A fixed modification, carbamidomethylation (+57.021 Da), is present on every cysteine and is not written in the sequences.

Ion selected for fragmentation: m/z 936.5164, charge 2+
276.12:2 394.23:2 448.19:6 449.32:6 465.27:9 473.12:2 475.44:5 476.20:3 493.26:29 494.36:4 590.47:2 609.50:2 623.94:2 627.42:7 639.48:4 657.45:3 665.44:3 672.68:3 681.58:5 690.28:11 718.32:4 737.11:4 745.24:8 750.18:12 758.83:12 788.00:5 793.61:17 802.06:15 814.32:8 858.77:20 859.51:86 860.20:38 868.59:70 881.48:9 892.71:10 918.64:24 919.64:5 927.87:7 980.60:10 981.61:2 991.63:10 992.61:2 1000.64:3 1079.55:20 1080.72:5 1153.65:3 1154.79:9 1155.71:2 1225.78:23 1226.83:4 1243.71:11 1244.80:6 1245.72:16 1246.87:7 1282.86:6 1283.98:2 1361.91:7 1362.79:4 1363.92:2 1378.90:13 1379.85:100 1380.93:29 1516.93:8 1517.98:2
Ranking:
  VGAQHPQYVVR(+10.01)PFIDK(+8.01), probability 0.99
PTMs: a heavy SILAC label on R11 and a heavy SILAC label on K16; Chemical formula: C74[13C]12H132N18[15N]6O22; Precursor error: +0.5 ppm; Cleavages seen: 11 of 15; Protein: N-acetylglucosamine-6-phosphate deacetylase (nagA, A0A0H3K7G5); Location: 149-164; Organism: Staphylococcus aureus; Observed mass: 1871.018 Da
What each peak is: 627.42 y(5); 793.61 y(6); 892.71 y(7); 991.63 y(8); 1154.79 y(9); 1282.86 y(10); 1379.85 y(11); 1516.93 y(12); 758.83 y(12)^2+; 858.77 y(14)^2+; 493.26 b(5); 590.47 b(6); 718.32 b(7); 881.48 b(8); 980.60 b(9); 1079.55 b(10); 1245.72 b(11); 802.06 b(14)^2+; 859.51 b(15)^2+; 609.50 y(5)-18; 1361.91 y(11)-18; 750.18 y(12)-18^2+; 475.44 b(5)-18; 465.27 a(5); 690.28 a(7) or y(11)^2+; 494.36 b(5) 13C; 981.61 b(9) 13C; 992.61 y(8) 13C; 1080.72 b(10) 13C; 1155.71 y(9) 13C; 1246.87 b(11) 13C; 1283.98 y(10) 13C; 1380.93 y(11) 13C; 1517.98 y(12) 13C

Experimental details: Derived from Staphylococcus aureus subsp. aureus str. Newman. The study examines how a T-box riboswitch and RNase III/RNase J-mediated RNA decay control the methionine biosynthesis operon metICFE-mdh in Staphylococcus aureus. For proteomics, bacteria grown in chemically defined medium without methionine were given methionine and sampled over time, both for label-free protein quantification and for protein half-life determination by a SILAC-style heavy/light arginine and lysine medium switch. Sample details: strain: Newman; material: cells; medium: chemically defined medium without methionine; treatment: methionine addition after methionine deprivation; dose: 10 mM methionine. Digestion enzyme: trypsin. Fragments were measured at unit resolution, so match them within 0.5 m/z.